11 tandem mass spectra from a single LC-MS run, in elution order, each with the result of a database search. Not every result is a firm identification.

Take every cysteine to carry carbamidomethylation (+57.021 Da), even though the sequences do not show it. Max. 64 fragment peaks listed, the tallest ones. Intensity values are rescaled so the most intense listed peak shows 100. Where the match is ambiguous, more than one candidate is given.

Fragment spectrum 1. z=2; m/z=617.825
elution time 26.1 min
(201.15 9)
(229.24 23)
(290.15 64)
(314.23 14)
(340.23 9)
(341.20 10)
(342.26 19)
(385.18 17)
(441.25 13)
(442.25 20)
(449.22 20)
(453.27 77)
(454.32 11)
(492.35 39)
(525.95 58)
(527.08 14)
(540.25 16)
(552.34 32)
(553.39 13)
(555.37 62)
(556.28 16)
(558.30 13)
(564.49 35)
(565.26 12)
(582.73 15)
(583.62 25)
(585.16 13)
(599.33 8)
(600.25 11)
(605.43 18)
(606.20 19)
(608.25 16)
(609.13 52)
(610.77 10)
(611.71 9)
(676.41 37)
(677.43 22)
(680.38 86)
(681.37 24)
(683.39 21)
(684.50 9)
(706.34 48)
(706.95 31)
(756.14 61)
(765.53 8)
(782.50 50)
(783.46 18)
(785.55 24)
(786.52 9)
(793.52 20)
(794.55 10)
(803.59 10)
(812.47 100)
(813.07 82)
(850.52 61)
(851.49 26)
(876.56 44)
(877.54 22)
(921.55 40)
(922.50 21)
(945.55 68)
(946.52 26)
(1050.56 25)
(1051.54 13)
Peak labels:
y2+: 290.15
b3+: 314.23
b4+: 385.18
b5+: 442.25
y3+: 453.27
y3+ isotope: 454.32
y9++: 525.95
y4+: 552.34
y4+ isotope: 553.39
b6+: 555.37
b6+ isotope: 556.28
p-H2O++: 609.13
y5+: 680.38
y5+ isotope: 681.37
b7+: 683.39
b7+ isotope: 684.50
b8-NH3+: 765.53
b8+: 782.50
b8+ isotope: 783.46
y6+: 793.52
y6+ isotope: 794.55
y7+: 850.52
y7+ isotope: 851.49
y8+: 921.55
y8+ isotope: 922.50
b9+: 945.55
b9+ isotope: 946.52
y9+: 1050.56
y9+ isotope: 1051.54
Likeliest peptide: AIEAGIQVYN[Deamidated]R - 0.98
Calculated mass: 1233.6354 Da
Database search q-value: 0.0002
Protein match: Carbon monoxide dehydrogenase (acsE, A0A0U3EME7)
Position in protein: 85-95
Organism: Eubacterium limosum
Precursor neutral mass: 1233.635 Da

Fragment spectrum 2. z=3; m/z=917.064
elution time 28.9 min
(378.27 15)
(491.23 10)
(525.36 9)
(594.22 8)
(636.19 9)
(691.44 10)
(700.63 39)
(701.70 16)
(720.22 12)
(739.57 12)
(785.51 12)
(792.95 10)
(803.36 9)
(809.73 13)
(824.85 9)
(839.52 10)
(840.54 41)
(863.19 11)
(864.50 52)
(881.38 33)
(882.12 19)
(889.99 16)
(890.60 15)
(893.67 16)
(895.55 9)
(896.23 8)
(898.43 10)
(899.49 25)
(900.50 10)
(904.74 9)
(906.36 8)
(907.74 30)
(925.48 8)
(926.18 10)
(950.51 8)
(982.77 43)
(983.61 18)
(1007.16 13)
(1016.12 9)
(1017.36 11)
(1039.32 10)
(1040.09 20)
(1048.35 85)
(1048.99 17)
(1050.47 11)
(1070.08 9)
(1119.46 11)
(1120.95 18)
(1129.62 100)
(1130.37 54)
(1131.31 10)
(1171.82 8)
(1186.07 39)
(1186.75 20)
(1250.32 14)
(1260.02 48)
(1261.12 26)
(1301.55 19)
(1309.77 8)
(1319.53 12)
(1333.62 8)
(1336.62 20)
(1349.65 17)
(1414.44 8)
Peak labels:
b3+: 378.27
b4+: 491.23
y11++: 700.63
y13++: 824.85
y14++: 882.12
b7+: 899.49
b7+ isotope: 900.50
y15++: 925.48
y16++: 982.77
y17++: 1048.35
y18++: 1129.62
y19++: 1186.07
y20++: 1260.02
b21++: 1301.55
b11+: 1349.65
Likeliest peptide: TEFLYMNSDTM[Oxidation]PDEEKQYEAYK picked at isotope +1 - 0.98
Calculated mass: 2747.1619 Da
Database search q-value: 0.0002
Precursor neutral mass: 2748.170 Da (M+1 peak)

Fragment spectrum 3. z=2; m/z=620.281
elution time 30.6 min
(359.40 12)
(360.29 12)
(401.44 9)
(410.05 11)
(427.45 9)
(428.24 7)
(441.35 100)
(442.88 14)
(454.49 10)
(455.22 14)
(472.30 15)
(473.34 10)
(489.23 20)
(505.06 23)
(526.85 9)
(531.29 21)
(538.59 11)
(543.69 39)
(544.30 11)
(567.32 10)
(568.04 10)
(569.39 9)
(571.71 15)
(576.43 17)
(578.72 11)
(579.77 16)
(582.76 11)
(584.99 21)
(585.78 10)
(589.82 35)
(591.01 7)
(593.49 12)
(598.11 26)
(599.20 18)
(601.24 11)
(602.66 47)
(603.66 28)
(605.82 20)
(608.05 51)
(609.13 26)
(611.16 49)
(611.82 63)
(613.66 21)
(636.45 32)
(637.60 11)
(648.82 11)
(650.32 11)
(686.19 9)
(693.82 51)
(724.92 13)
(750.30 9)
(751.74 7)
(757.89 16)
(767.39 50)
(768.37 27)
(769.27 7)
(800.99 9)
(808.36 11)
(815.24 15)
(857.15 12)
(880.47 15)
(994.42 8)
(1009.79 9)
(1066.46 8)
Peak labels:
b4-H2O+: 455.22
y5+: 489.23
p-H2O++: 611.16
y6+: 636.45
y6+ isotope: 637.60
y7+: 767.39
y7+ isotope: 768.37
b7+: 808.36
y8+: 880.47
b9+: 994.42
Likeliest peptide: N[Deamidated]DEIMFGADVK - 0.98
Calculated mass: 1238.5489 Da
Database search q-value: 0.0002
Precursor neutral mass: 1238.547 Da

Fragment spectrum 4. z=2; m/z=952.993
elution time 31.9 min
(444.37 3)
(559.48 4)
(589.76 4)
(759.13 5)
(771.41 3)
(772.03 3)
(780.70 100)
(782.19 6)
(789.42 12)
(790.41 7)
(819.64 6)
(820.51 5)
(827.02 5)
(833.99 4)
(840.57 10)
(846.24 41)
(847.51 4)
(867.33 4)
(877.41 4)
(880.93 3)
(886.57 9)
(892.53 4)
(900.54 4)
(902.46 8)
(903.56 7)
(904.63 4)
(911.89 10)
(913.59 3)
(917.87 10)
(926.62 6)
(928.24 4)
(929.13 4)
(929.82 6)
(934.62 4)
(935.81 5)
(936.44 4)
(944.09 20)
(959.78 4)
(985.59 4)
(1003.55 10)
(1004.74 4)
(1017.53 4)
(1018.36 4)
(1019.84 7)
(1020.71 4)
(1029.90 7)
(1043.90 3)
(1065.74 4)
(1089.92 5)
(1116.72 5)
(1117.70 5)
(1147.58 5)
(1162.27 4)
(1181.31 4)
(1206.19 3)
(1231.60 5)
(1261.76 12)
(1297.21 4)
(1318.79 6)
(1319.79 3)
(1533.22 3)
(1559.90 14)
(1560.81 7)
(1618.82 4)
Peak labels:
y4+: 444.37
y5+: 559.48
y15++: 780.70
y7+: 789.42
y7+ isotope: 790.41
b9+: 840.57
y16++: 846.24
y8+: 902.46
p-H2O++: 944.09
b10-H2O+: 985.59
b10+: 1003.55
b10+ isotope: 1004.74
y9+: 1065.74
b11+: 1116.72
y10-NH3+: 1147.58
y11+: 1261.76
y15+: 1559.90
y15+ isotope: 1560.81
Likeliest peptide: ITMPSGGPVYITEN[Deamidated]GVIR - 0.95
Calculated mass: 1903.9713 Da
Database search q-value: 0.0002
Protein match: Trimethylamine methyltransferase family protein (B2M23_02970, A0AAC9QRS6)
Position in protein: 88-105
Organism: Eubacterium limosum
Precursor neutral mass: 1903.971 Da

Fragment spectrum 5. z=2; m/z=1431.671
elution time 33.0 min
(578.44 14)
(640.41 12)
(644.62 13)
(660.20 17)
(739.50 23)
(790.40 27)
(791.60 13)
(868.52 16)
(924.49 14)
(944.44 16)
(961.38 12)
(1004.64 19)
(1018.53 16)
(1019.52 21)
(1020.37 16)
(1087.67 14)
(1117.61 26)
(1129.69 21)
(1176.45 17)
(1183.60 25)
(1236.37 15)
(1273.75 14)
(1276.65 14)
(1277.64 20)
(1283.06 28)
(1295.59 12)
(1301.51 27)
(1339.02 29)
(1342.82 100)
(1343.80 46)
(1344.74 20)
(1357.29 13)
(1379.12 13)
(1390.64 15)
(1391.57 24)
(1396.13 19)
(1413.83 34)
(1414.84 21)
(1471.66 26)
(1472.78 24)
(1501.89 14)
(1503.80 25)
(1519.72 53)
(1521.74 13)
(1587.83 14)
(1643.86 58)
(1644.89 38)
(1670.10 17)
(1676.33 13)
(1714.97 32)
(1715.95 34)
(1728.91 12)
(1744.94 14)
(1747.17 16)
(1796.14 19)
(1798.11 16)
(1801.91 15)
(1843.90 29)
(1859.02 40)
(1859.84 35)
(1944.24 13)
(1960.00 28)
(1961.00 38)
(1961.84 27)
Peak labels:
b7+: 640.41
b8+: 739.50
y6+: 790.40
y8+: 1018.53
y9+: 1117.61
b12-H2O+: 1129.69
y12+: 1342.82
y12+ isotope: 1343.80
b15+: 1390.64
y13+: 1471.66
y13+ isotope: 1472.78
b16-H2O+: 1501.89
b16+: 1519.72
y15+: 1643.86
y15+ isotope: 1644.89
y16+: 1714.97
y16+ isotope: 1715.95
b19+: 1744.94
y17+: 1801.91
b20+: 1843.90
y18+: 1859.02
y18+ isotope: 1859.84
y19+: 1960.00
y19+ isotope: 1961.00
Likeliest peptide: LANNAGVVYTGSAGDEPGAVVEMYDYAK picked at isotope +1 - 0.90
Calculated mass: 2860.3225 Da
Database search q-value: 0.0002
Precursor neutral mass: 2861.327 Da (M+1 peak)

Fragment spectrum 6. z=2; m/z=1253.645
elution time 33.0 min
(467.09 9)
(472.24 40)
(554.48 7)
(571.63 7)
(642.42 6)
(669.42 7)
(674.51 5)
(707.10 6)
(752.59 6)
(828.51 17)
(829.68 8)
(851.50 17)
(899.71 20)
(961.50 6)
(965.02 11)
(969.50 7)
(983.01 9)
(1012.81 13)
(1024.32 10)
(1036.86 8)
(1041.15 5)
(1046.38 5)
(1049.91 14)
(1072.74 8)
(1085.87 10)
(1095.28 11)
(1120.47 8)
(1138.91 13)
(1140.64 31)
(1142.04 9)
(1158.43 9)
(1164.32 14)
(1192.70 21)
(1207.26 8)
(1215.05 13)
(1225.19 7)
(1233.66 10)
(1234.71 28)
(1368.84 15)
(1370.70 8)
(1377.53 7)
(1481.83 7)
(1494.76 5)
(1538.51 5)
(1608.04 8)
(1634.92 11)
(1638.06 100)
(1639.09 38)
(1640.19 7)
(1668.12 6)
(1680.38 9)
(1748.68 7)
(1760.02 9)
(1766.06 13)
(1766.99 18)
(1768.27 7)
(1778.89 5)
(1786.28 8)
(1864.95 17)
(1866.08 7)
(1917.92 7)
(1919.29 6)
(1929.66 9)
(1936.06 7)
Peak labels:
y4+: 472.24
y5-NH3+: 554.48
y5+: 571.63
y6+: 642.42
y8+: 828.51
y8+ isotope: 829.68
b8-H2O+: 851.50
y9+: 899.71
y19++: 965.02
y10+: 1012.81
y21-H2O++: 1095.28
b11-H2O+: 1120.47
b11+: 1138.91
y11+: 1140.64
b12-H2O+: 1233.66
y13+: 1368.84
b14+: 1494.76
b15+: 1608.04
y16+: 1638.06
y16+ isotope: 1639.09
y18+ or b17+: 1766.06
b18+: 1864.95
b18+ isotope: 1866.08
b19-H2O+: 1917.92
b19+: 1936.06
Likeliest peptide: VTVDYYGAPTAIN[Deamidated]QLASVAVPEAR - 0.90; alternatively VTVDYYGAPTAINQ[Deamidated]LASVAVPEAR - 0.05
The doubt is over which residue is modified.
Calculated mass: 2505.2751 Da
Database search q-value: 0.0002
Protein match: Ribosome-recycling factor (frr, A0AAC9QXQ1)
Position in protein: 40-63
Organism: Eubacterium limosum
Precursor neutral mass: 2505.275 Da

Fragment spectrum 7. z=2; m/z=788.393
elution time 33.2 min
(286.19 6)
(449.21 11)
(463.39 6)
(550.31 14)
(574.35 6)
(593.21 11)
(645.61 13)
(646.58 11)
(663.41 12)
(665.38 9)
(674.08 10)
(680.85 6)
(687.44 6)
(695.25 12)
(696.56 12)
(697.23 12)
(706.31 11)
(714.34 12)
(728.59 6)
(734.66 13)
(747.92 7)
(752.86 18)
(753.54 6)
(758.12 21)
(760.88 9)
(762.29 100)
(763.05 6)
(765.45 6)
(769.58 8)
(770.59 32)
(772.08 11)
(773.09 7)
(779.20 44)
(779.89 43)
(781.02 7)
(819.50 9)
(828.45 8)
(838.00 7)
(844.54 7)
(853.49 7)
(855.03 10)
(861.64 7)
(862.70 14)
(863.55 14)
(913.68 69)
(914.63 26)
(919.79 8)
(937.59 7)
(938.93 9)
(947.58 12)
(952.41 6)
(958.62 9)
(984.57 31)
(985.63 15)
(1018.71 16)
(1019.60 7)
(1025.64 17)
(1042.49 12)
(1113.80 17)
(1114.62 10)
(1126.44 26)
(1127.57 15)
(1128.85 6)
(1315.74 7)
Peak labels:
b4+: 463.39
b5-H2O+: 574.35
b6+: 663.41
y13++: 665.38
p-H2O++: 779.20
y9+: 913.68
y9+ isotope: 914.63
y10+: 984.57
y10+ isotope: 985.63
y11+: 1113.80
Likeliest peptide: MN[Deamidated]SEEAPGIALAIMK - 0.75
Precursor neutral mass: 1574.771 Da

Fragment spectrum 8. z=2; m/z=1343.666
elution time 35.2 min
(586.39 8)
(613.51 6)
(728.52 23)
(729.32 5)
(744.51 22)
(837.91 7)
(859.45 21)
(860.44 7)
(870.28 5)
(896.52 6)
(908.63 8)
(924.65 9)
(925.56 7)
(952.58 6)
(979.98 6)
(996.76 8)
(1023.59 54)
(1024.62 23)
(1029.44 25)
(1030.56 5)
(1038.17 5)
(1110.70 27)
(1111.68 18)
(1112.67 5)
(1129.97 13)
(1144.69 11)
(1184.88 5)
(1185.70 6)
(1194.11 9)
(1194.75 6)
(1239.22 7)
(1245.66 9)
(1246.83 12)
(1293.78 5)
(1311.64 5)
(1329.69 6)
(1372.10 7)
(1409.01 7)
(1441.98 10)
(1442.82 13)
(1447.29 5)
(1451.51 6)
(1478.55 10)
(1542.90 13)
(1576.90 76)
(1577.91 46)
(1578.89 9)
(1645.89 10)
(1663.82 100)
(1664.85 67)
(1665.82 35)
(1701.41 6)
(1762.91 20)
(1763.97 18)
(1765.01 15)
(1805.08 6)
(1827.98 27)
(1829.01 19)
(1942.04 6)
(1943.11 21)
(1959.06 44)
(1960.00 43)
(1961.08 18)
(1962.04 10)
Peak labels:
y5+: 586.39
b5+: 613.51
b6+: 728.52
b6+ isotope: 729.32
y7+: 744.51
y8+: 859.45
y8+ isotope: 860.44
a8+: 896.52
b8+: 924.65
b8+ isotope: 925.56
y19++: 979.98
b9+: 1023.59
b9+ isotope: 1024.62
b10+: 1110.70
b10+ isotope: 1111.68
y22++: 1129.97
y11+: 1144.69
y23++: 1194.11
y12+: 1245.66
b14+: 1542.90
y15+: 1576.90
y15+ isotope: 1577.91
y16-H2O+: 1645.89
y16+: 1663.82
y16+ isotope: 1664.85
y17+: 1762.91
y17+ isotope: 1763.97
b17+: 1827.98
b17+ isotope: 1829.01
y19-NH3+: 1942.04
b18+: 1943.11
y19+: 1959.06
y19+ isotope: 1960.00
Likeliest peptide: IWELADPVVSPAYTDGLN[Deamidated]GTPNEVK - 0.98
Calculated mass: 2685.3174 Da
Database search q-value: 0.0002
Precursor neutral mass: 2685.317 Da

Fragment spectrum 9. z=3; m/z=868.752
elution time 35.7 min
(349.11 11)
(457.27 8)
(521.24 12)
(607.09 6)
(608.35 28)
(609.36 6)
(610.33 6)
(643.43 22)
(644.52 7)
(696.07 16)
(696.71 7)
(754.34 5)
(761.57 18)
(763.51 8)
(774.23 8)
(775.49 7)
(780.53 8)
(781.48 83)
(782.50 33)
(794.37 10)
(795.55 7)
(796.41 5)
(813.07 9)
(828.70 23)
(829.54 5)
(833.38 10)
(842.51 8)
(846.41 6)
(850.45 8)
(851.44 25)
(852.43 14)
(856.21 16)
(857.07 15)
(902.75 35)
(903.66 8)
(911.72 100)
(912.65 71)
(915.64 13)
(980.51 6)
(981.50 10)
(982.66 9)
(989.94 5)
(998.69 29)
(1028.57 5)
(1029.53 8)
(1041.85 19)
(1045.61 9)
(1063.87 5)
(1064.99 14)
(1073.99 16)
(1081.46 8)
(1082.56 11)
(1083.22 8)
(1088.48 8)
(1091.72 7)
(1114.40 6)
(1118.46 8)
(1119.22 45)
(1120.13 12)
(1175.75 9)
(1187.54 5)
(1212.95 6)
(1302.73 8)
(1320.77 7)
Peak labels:
y3+: 349.11
b4+: 457.27
y5+: 521.24
y6+: 608.35
y6+ isotope: 609.36
b14++: 696.07
b15++: 761.57
b8-H2O+: 763.51
b8+: 781.48
b8+ isotope: 782.50
y7+: 794.37
y8-H2O+: 833.38
a9+: 850.45
y8+: 851.44
y8+ isotope: 852.43
y17++: 911.72
y9+: 980.51
b20++: 1041.85
y21-NH3++ or y21-H2O++: 1064.99
y21++: 1073.99
y10+: 1081.46
b21-H2O++: 1083.22
b11+: 1091.72
b13-NH3+: 1302.73
Likeliest peptide: LEDVGPGIPNVDLAMTEGWSTASDK picked at isotope +2 - 0.80; alternatively LEDVGPGIPN[Deamidated]VDLAMTEGWSTASDK picked at isotope +1 - 0.10
Either deamidation, or the instrument picked a heavier isotope.
Protein match: ATP-binding protein (rsbT, A0A6N3F552)
Position in protein: 74-98
Organism: Eubacterium limosum
Precursor neutral mass: 2603.234 Da (M+2 peak)

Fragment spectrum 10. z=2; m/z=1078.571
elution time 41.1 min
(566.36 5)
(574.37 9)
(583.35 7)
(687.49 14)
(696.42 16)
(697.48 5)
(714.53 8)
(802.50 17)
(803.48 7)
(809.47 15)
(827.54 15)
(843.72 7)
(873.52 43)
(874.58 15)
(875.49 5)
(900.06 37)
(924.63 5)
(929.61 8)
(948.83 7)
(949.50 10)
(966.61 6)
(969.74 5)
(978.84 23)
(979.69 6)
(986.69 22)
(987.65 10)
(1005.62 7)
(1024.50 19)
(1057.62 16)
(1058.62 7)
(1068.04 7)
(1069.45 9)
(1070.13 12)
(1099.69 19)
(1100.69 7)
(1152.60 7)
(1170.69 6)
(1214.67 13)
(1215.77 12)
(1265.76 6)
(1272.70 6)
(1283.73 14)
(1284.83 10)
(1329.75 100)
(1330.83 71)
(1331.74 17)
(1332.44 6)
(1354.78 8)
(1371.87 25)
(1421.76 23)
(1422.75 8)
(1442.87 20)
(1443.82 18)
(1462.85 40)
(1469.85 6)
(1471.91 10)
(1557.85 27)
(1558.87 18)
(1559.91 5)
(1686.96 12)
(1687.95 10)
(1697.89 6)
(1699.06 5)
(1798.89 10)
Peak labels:
y5+: 574.37
y6+: 687.49
b7-H2O+: 696.42
b7-H2O+ isotope: 697.48
b7+: 714.53
y7+: 802.50
y7+ isotope: 803.48
b8-H2O+: 809.47
b8+: 827.54
y8+: 873.52
y8+ isotope: 874.58
b9-H2O+: 924.63
y18++: 978.84
y9+: 986.69
y9+ isotope: 987.65
b10+: 1057.62
b10+ isotope: 1058.62
p-H2O++: 1069.45
y10+: 1099.69
y10+ isotope: 1100.69
b11-H2O+: 1152.60
b11+: 1170.69
y11+: 1214.67
y11+ isotope: 1215.77
b12-H2O+: 1265.76
b12+: 1283.73
b12+ isotope: 1284.83
y12+: 1329.75
y12+ isotope: 1330.83
b13+: 1354.78
y13+: 1442.87
y13+ isotope: 1443.82
b14+: 1469.85
y14+: 1557.85
y14+ isotope: 1558.87
y15+: 1686.96
y15+ isotope: 1687.95
b16+: 1697.89
b16+ isotope: 1699.06
Likeliest peptide: LSVGLEDIN[Deamidated]DLIADLDQALK - 0.98
Calculated mass: 2155.1260 Da
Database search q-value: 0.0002
Precursor neutral mass: 2155.127 Da

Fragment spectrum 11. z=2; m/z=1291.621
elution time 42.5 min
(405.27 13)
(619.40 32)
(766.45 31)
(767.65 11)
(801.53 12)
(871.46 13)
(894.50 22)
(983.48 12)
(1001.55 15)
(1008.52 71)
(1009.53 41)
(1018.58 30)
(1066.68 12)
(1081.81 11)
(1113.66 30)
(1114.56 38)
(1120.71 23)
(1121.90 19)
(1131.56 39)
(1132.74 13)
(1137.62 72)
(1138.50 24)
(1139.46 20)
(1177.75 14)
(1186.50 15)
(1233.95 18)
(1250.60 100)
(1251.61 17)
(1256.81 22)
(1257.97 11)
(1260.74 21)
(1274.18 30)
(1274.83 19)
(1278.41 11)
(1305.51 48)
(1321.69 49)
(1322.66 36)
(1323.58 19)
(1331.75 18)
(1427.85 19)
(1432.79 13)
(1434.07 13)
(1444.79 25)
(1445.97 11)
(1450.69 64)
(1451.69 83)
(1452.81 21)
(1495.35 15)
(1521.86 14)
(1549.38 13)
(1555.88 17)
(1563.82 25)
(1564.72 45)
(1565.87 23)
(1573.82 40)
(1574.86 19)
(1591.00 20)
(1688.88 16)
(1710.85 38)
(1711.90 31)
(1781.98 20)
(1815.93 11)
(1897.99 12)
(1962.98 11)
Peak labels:
y3+: 405.27
y5+: 619.40
y6+: 766.45
y6+ isotope: 767.65
b9+: 871.46
y7+: 894.50
b10-NH3+: 1001.55
y8+: 1008.52
y8+ isotope: 1009.53
b10+: 1018.58
b11-H2O+: 1113.66
b11-NH3+: 1114.56
b11+: 1131.56
b11+ isotope: 1132.74
y9+: 1137.62
y9+ isotope: 1138.50
y22++: 1233.95
y10+: 1250.60
y10+ isotope: 1251.61
b12+: 1260.74
y11+: 1321.69
y11+ isotope: 1322.66
b13+: 1331.75
b14-NH3+: 1427.85
y12-H2O+: 1432.79
b14+: 1444.79
b14+ isotope: 1445.97
y12+: 1450.69
b15-H2O+: 1555.88
y13+: 1563.82
b15+: 1573.82
b15+ isotope: 1574.86
y14+: 1710.85
y14+ isotope: 1711.90
y15+: 1781.98
b17+: 1815.93
b18+: 1962.98
Likeliest peptide: DLNGLTADAFIEALENQFDVEEK picked at isotope +1 - 0.99
Calculated mass: 2580.2231 Da
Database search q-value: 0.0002
Precursor neutral mass: 2581.227 Da (M+1 peak)

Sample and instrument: The sample derives from Eubacterium limosum. Digestion protease: trypsin. The measurements were made on Orbitrap Fusion. Fragment masses are of low resolution, good to about 0.5 m/z.